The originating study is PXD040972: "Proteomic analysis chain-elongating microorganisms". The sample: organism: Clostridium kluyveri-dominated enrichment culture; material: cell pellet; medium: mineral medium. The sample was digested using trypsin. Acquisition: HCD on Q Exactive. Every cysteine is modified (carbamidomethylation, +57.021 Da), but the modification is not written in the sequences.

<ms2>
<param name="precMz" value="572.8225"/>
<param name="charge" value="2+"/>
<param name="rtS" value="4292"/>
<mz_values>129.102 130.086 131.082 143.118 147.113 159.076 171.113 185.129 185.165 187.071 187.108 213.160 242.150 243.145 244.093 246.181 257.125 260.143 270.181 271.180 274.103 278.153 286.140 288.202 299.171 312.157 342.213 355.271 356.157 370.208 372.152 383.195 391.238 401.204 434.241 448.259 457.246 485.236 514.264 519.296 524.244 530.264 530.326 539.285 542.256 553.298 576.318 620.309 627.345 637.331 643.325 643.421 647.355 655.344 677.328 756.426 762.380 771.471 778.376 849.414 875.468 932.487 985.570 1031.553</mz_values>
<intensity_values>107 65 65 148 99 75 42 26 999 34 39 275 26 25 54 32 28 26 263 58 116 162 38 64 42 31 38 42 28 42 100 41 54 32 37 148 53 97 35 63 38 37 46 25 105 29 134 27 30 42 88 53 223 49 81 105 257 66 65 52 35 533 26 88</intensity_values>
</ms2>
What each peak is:
- y1-H2O, 129.102
- y1-NH3, 130.086
- internal-GI-CO, 143.118
- y1, 147.113
- internal-DA-CO, 159.076
- internal-GI, 171.113
- a2, 185.165
- internal-DA, 187.071
- b2, 213.160
- internal-AGI, 242.150
- internal-DAG, 244.093
- internal-AGAG, 257.125
- y2-H2O, 260.143
- b3, 270.181
- y2, 278.153
- internal-GID, 286.140
- internal-GAGI, 299.171
- y3, 391.238
- y4, 448.259
- y5, 519.296
- y6, 576.318
- y7, 647.355
- y8, 762.380
- y9, 875.468
- y10, 932.487
- y11, 1031.553
Peptide: IVGIDAGAGIMK (firm, 99%)
PTMs: none
Formula: C50H89N13O15S
Error: -1.5 ppm
Matched intensity: 67%
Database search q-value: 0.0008